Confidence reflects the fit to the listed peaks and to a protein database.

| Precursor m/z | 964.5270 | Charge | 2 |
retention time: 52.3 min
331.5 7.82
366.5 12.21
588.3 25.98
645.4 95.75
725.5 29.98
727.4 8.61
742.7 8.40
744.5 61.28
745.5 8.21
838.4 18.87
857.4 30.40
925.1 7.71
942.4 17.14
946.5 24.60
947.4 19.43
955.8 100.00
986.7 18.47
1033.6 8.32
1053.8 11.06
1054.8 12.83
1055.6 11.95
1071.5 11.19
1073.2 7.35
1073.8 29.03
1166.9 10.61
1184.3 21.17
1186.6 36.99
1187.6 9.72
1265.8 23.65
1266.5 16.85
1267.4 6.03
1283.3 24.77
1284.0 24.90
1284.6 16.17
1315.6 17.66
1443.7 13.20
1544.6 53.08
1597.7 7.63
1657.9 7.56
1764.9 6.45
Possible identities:
#1 QAAITQEISEIVGGAEALK (near certain, 99%)
Modifications: none; Monoisotopic mass: 1927.0262 Da; Matched intensity: 74%; From protein: ATP synthase gamma chain (atpG, A0A1F2PFK0); Protein positions: 278-296; Protein's organism: Acetobacterium wieringae; Measured neutral mass: 1927.039 Da
Labelled peaks:
588.3: y6
645.4: y7
725.5: b7-NH3
727.4: y8-NH3
744.5: y8
745.5: y8 13C
838.4: b8-NH3
857.4: y9
942.4: b9
955.8: prec-H2O(2+)
986.7: y10
1071.5: b10
1073.8: y11
1184.3: b11
1186.6: y12
1187.6: y12 13C
1265.8: b12-H2O
1315.6: y13
1443.7: y14
1544.6: y15
1597.7: b16
1657.9: y16
1764.9: b18-NH3

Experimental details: The study covers Acetobacterium wieringae and Anaerotignum neopropionicum DSM 3847. Recorded for this sample: strain: Acetobacterium wieringae strain JM + Anaerotignum neopropionicum DSM 3847; material: cell pellet; treatment: carbon monoxide with 20 mM acetate; medium: basal medium with 1 mM formate, 0.1 g/L yeast extract, 20 mM acetate, CO/N2/CO2 (50:30:20) headspace; time: day 15; extract: SDS lysate, in-gel trypsin digest; fraction: gel slice 2. The enzyme used for digestion was trypsin. For these measurements the instrument was LTQ Orbitrap and fragmentation was done by CID. The fragment scans are low resolution (about ±0.5 m/z).